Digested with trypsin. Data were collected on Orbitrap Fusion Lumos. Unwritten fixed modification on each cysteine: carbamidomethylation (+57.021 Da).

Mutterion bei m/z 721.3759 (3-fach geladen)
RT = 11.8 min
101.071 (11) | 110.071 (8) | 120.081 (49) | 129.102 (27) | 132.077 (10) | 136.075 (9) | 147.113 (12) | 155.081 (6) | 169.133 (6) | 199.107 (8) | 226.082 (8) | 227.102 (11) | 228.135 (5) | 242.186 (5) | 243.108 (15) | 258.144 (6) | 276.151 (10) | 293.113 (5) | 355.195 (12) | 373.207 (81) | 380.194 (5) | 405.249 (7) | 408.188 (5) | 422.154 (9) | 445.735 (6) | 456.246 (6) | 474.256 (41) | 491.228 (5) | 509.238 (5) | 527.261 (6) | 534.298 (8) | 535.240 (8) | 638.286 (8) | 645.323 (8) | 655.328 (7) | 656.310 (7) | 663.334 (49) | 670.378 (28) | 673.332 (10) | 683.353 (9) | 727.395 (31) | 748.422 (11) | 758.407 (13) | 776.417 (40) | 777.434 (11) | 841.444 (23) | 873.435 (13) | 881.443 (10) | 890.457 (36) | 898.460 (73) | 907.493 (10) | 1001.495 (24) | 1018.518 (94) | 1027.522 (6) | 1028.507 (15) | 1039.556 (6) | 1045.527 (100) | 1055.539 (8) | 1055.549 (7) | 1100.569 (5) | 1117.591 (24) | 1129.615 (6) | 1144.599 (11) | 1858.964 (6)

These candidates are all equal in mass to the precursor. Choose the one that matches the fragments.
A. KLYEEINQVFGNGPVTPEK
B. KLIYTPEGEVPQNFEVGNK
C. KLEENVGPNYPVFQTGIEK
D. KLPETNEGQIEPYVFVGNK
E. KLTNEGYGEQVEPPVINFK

A, namely KLYEEINQVFGNGPVTPEK. Counting the matched b and y ions gives 19 for A, 3 for B, 3 for C, 3 for D and 2 for E.

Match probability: 99%
Marked peaks: 147.113: y1 | 276.151: y2 | 373.207: y3 | 474.256: y4 | 670.378: y6 | 727.395: y7 | 841.444: y8 | 898.460: y9 | 1045.527: y10 | 1144.599: y11 | 242.186: b2 | 405.249: b3 | 534.298: b4 | 663.334: b5 | 776.417: b6 | 890.457: b7 | 445.735: b7 2+ | 1018.518: b8 | 1117.591: b9 | 129.102: y1-H2O | 258.144: y2-H2O | 355.195: y3-H2O | 456.246: y4-H2O | 881.443: y9-NH3 | 1027.522: y10-H2O | 1028.507: y10-NH3 | 645.323: b5-H2O | 758.407: b6-H2O | 380.194: b6-NH3 2+ | 873.435: b7-NH3 | 1001.495: b8-NH3 | 1100.569: b9-NH3 | 748.422: a6 | 155.081: int. GP | 199.107: int. TP | 227.102: int. PE | 228.135: int. IN | 243.108: int. NQ | 293.113: int. YE | 422.154: int. YEE | 535.240: int. LYEE | 101.071: Imm-Q | 120.081: Imm-F | 136.075: Imm-Y